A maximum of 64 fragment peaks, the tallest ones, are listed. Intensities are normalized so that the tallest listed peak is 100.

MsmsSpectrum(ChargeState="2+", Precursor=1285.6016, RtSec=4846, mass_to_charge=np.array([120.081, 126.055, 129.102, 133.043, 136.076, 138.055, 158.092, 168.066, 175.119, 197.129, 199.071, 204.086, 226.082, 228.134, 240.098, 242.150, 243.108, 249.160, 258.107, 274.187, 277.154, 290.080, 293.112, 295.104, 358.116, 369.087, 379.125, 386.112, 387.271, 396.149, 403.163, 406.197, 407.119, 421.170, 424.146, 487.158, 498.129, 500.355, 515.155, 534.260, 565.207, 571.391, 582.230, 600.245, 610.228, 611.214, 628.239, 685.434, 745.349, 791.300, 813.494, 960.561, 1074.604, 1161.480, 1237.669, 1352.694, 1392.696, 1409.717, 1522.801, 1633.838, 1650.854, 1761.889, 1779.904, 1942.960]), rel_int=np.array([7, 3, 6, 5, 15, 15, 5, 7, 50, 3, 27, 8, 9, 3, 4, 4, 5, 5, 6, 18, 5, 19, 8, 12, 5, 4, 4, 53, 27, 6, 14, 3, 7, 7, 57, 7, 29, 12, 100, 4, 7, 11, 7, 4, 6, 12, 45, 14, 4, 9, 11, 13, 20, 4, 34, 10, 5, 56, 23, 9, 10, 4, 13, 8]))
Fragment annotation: 175.119 y1 +R, 274.187 y2 +V, 387.271 y3 +L, 500.355 y4 +L, 571.391 y5 +A, 685.434 y6 +N, 813.494 y7 +Q, 960.561 y8 +F, 1074.604 y9 +N, 1237.669 y10 +Y, 1352.694 y11 +D, 1409.717 y12 +G, 1522.801 y13 +L, 1650.854 y14 +Q, 1779.904 y15 +E, 1942.960 y16 +Y, 226.082 b2 +(-17.03)-QN, 386.112 b3 +C(+57.02), 515.155 b4 +E, 628.239 b5 +L, 791.300 b6 +Y, 1161.480 b9 +EQL, 158.092 y1-NH3, 1392.696 y12-NH3, 1633.838 y14-NH3, 1761.889 y15-H2O, 369.087 b3-NH3, 498.129 b4-NH3, 610.228 b5-H2O, 611.214 b5-NH3, 358.116 a3, 487.158 a4, 600.245 a5, 240.098 int. EQ-H2O, 242.150 int. QL, 243.108 int. QN, 249.160 int. LY-CO, 258.107 int. EQ, 277.154 int. LY, 290.080 int. C(+57.02)E, 293.112 int. YE, 403.163 int. C(+57.02)EL, 406.197 int. ELY, 421.170 int. YEQ, 120.081 imm F, 133.043 imm C(cam), 136.076 imm Y
Top candidate: (-17.03)-QNC(+57.02)ELYEQLGDYNFQNALLVR
Assignment confidence: 99%
Mods: cyclisation to pyroglutamate on the N-terminus and carbamidomethylation on C3
Precursor mass error: -0.8 ppm
Explained intensity: 81%
Precursor neutral mass: 2569.189 Da

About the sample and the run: The proteins had been digested by trypsin. These spectra were measured on Q Exactive.